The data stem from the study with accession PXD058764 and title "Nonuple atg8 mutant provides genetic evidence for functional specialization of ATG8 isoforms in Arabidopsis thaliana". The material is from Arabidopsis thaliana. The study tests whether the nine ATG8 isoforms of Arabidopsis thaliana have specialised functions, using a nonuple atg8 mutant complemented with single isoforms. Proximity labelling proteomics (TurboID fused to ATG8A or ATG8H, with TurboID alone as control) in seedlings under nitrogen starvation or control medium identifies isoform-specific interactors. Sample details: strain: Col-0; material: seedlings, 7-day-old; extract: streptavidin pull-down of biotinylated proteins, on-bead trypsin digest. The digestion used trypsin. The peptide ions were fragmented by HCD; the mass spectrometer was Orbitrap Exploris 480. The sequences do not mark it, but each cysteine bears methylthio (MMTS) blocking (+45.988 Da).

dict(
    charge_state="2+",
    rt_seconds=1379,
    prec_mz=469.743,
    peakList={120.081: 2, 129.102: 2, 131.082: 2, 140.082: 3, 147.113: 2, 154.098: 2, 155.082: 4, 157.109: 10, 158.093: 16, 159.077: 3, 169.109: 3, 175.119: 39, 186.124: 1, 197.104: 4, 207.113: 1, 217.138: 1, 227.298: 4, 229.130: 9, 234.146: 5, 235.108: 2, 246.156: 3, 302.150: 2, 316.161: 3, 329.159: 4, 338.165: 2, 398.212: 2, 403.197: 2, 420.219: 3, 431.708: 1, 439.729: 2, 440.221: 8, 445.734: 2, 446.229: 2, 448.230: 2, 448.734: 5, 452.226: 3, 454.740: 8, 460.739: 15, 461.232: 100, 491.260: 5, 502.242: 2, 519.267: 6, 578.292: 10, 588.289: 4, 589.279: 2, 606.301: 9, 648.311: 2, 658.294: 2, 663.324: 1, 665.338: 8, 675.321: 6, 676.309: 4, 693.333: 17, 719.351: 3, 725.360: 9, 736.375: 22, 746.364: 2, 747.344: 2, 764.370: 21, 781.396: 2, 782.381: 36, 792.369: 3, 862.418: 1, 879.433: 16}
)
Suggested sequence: RGFASSSAR
Estimated confidence: 65%
Not ruled out: RGFASSASR (confidence 10%)
The order of two neighbouring residues is in doubt.
Peak assignments, taking the likeliest candidate: 120.081 (immonium F), 131.082 (internal AS-CO), 157.109 (y1-H2O), 158.093 (y1-NH3), 159.077 (internal AS), 175.119 (y1), 197.104 (b2-NH3), 229.130 (y2-NH3), 246.156 (y2), 316.161 (y3-NH3), 338.165 (b7-H2O^2), 403.197 (y4-NH3), 420.219 (y4), 460.739 (parent-H2O^2), 461.232 (parent-NH3^2), 502.242 (b5-NH3), 519.267 (b5), 578.292 (y6), 588.289 (b6-H2O), 589.279 (b6-NH3), 606.301 (b6), 665.338 (a7), 675.321 (b7-H2O), 676.309 (b7-NH3), 693.333 (b7), 725.360 (y7), 736.375 (a8), 746.364 (b8-H2O), 747.344 (b8-NH3), 764.370 (b8), 782.381 (y8)